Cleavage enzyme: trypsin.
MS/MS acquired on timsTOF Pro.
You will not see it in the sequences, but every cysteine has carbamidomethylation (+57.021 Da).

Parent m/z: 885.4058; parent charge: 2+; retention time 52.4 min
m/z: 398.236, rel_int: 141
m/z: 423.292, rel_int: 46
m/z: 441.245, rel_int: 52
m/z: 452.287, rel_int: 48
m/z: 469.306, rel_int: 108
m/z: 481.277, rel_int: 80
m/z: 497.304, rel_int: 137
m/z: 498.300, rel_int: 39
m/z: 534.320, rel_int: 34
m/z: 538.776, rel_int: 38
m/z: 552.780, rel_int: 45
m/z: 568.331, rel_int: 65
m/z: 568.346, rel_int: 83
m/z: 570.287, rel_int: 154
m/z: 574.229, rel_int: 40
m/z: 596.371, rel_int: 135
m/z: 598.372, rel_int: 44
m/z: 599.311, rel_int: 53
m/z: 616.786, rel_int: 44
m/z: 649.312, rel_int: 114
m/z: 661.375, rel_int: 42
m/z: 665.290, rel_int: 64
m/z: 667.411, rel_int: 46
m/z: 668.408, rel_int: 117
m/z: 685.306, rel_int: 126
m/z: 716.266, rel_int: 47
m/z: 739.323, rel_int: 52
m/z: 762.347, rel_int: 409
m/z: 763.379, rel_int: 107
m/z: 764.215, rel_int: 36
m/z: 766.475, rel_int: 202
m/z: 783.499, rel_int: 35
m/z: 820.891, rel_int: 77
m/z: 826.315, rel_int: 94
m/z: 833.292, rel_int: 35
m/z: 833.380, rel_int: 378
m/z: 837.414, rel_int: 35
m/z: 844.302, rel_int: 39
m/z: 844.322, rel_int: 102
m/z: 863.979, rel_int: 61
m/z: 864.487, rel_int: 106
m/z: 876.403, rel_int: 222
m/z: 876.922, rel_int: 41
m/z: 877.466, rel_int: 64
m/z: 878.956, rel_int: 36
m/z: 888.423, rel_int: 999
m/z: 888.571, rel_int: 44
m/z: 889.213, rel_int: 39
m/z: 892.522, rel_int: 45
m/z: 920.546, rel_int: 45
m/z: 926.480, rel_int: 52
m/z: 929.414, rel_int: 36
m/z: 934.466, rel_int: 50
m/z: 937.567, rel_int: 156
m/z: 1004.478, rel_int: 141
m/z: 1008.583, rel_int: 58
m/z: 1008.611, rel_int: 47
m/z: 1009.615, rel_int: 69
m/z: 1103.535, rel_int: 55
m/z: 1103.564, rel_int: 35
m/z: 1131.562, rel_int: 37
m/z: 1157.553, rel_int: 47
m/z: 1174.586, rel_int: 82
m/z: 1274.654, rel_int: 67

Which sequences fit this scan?
EDLDENQLKDEFFK
Confidence: 99%

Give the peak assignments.
y3+ = 441.245 | y4+ = 570.287 | y10++ = 649.312 | b11++ = 665.290 | y5+ = 685.306 | b6+ = 716.266 | y12++ = 763.379 | y13++ = 820.891 | b7-H2O+ = 826.315 | b7+ = 844.322 | parent-H2O++ = 876.403 | y7+ = 926.480